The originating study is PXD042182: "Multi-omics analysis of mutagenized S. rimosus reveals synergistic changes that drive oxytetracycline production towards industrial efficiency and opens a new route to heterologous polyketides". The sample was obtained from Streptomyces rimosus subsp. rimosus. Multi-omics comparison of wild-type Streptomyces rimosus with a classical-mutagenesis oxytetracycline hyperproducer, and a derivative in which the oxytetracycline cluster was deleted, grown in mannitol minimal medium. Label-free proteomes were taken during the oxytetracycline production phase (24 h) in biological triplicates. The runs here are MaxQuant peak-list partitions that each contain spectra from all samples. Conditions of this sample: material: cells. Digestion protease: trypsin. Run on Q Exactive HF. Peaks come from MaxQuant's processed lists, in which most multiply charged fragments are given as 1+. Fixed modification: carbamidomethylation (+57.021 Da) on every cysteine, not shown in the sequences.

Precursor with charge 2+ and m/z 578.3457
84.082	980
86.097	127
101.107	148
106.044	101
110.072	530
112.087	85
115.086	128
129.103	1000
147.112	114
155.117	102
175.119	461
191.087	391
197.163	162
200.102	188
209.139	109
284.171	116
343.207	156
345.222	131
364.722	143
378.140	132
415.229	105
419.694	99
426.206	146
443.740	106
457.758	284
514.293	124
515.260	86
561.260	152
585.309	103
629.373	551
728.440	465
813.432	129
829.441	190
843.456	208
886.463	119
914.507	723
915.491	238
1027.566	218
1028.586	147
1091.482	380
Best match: KIADVGTKPAR
Est. probability: 99%
Modified residues: none
Bond coverage: 7 of 10
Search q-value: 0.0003
Protein match: Pyrimidine-specific ribonucleoside hydrolase RihB (rihB, A0ABY3ZC88)
Measured neutral mass: 1154.677 Da
Fragment assignments:
imm(K-NH3): 84.082
imm(L/I): 86.097
a1: 101.107
imm(R-NH3): 112.087
y1: 175.119
y3: 343.207
y7 2+: 364.722
y9 2+: 457.758
y10 2+: 514.293
y6: 629.373
y7: 728.440
y8: 843.456
y9: 914.507